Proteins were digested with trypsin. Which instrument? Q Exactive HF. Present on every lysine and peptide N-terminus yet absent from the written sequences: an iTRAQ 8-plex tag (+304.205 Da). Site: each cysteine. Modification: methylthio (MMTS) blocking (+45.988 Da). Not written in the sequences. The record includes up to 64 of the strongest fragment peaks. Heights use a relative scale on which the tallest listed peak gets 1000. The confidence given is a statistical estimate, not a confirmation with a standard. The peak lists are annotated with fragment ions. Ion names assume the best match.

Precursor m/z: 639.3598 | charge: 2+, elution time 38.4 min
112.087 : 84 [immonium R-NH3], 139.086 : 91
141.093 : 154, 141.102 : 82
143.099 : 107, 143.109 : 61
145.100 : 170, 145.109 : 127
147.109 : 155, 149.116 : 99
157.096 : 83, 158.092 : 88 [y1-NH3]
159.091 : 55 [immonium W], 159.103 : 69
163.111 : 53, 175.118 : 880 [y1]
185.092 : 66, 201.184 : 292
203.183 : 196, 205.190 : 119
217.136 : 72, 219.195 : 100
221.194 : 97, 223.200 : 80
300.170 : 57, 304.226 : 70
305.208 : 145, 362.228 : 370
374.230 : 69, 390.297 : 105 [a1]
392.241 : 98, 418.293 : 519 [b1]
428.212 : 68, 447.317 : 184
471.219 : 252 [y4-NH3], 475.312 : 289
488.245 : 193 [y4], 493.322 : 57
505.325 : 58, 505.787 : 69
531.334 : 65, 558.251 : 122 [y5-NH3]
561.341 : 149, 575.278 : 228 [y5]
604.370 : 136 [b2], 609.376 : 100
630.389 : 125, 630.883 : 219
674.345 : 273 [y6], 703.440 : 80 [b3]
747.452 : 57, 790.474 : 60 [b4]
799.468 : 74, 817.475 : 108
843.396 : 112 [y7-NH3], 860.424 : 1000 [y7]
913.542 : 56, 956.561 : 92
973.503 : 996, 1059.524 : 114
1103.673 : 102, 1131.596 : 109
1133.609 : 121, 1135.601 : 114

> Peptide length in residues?
Its length is 8 residues.

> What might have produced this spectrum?
1) IWVSPSER, 0.99

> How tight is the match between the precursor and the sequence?
Calc. m/z 639.3614, error -2.5 ppm.

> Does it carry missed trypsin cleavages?
Zero.